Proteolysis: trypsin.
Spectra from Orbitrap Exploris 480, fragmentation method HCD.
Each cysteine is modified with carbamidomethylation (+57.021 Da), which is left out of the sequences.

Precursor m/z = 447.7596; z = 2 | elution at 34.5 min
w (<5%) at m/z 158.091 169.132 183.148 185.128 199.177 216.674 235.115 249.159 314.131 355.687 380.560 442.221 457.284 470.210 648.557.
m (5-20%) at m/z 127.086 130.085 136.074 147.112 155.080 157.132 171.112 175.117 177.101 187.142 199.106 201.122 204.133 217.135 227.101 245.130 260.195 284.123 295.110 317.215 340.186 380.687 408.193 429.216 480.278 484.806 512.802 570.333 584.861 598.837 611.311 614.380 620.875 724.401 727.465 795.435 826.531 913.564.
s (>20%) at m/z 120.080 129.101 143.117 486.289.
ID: VAIMYLGK
Estimated confidence: very high
Mods: none
Chemical formula: C42H71N9O10S
Monoisotopic mass: 893.5045 Da
Matched intensity: 32%
Bonds covered: 6 of 7
Observed mass: 893.505 Da
Ions assigned: 147.112 (y1 +K), 204.133 (y2 +G), 317.215 (y3 +L), 480.278 (y4 +Y), 724.401 (y6 +IM), 795.435 (y7 +A), 171.112 (b2 +VA), 129.101 (y1-H2O), 130.085 (y1-NH3), 143.117 (a2), 408.193 (int. IMY), 136.074 (Imm-Y)
Probably mixed in: FGPESVLKPELK, charge 3, m/z 448.59; its peaks: 260.195 (y2), 486.289 (y4), 614.380 (y5), 727.465 (y6), 826.531 (y7), 913.564 (y8)